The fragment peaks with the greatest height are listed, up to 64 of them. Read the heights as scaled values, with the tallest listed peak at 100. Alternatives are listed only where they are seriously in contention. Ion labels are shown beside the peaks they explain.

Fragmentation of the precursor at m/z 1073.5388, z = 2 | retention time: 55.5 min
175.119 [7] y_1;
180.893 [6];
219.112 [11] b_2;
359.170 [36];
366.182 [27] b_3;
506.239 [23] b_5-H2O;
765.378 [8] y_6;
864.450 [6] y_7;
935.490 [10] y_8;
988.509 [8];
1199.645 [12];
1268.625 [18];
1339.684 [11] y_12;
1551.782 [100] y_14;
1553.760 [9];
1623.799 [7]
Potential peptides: {"AFFASAPDAGYIAVQAYLDR": 0.90}
Mods: none; Calculated mass: 2145.0531 Da; Error: +4.6 ppm; Intensity explained: 68%; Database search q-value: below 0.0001

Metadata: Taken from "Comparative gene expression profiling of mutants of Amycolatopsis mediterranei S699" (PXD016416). The origin of the sample is Amycolatopsis mediterranei S699. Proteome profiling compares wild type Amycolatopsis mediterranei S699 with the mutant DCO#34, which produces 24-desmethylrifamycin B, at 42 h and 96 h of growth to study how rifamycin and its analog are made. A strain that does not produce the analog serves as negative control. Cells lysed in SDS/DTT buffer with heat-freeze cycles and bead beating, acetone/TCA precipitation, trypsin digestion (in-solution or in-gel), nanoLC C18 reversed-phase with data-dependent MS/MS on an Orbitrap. Sample details: material: cells. Cleavage enzyme: trypsin. MS instrument: Q Exactive.